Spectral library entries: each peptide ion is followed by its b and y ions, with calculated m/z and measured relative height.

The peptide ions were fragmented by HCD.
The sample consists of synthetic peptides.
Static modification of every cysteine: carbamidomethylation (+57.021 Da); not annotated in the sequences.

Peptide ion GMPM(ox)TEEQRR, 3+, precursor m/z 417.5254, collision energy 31
175.1190|19% [y_1]  189.0692|11% [b_2]  230.1430|22% [y_3++]
294.6642|8% [y_4++]  359.1855|6% [y_5++]  409.7094|42% [y_6++]
459.2786|6% [y_3]  483.2271|33% [y_7++]  531.7535|100% [y_8++]
588.3212|3% [y_4]  818.4115|3% [y_6]

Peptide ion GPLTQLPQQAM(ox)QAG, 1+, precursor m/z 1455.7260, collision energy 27
610.3559|7% [b_6]  621.2661|3% [y_6]  835.4672|5% [b_8]
846.3774|100% [y_8]  959.4615|13% [y_9]  963.5258|10% [b_9]
1034.5629|10% [b_10]  1087.5200|2% [y_10]  1181.5983|5% [b_11]
1188.5677|2% [y_11]  1309.6569|9% [b_12]  1380.6940|9% [b_13]

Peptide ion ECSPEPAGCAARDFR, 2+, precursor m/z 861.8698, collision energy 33
175.1190|7% [y_1]  290.0805|5% [b_2]  322.1874|100% [y_2]
377.1125|3% [b_3]  560.7695|31% [y_10++]  673.8171|10% [y_12++]
717.3331|5% [y_13++]  797.3484|14% [y_14++]  1120.5316|4% [y_10]
1401.5521|52% [b_13]